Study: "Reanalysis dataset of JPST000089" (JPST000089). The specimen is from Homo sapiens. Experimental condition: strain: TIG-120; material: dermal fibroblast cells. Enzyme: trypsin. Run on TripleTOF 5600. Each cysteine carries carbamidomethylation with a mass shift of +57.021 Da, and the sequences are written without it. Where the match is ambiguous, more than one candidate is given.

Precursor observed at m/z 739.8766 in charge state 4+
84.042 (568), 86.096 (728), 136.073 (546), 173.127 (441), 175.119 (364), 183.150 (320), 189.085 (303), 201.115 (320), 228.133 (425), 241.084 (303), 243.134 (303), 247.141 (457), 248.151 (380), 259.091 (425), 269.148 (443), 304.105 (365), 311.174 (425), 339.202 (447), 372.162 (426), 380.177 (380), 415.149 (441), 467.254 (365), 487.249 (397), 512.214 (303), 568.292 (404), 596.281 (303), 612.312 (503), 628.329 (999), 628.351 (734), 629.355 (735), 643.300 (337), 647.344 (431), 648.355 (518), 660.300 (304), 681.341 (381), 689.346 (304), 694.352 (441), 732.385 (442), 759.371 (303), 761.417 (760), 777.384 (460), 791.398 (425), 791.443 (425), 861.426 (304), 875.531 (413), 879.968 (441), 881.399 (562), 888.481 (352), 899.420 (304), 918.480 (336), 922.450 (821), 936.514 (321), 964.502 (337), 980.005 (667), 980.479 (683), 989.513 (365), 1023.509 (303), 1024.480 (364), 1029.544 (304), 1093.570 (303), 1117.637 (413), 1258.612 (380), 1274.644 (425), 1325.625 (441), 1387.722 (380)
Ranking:
1) ESDTPLQQVSIEEILEEQRVEQQTK [very likely]
PTMs: none
Molecular formula: C124H206N34O49
Theoretical neutral mass: 2955.4673 Da
Intensity explained: 27%
Backbone bonds with an ion: 8 of 24
Protein match: U6 snRNA-associated Sm-like protein LSm1 (LSM1, O15116)
Taxon: Homo sapiens
Observed mass: 2955.477 Da
Order not shown by the fragments: E1-L6, S10-I14, E16-Q18, V20-K25
Peak labels: 732.39: y6 | 888.48: y7 | 1274.64: y10 | 1387.72: y11 | 694.35: y11++ | 980.01: y16++ | 1029.54: y17++ | 1093.57: y18++ | 643.30: b6 | 899.42: b8 | 487.25: y4-NH3 | 415.15: b4-H2O | 881.40: b8-H2O | 980.48: b9-H2O | 189.09: a2 | 339.20: internal PLQ | 86.10: immonium L/I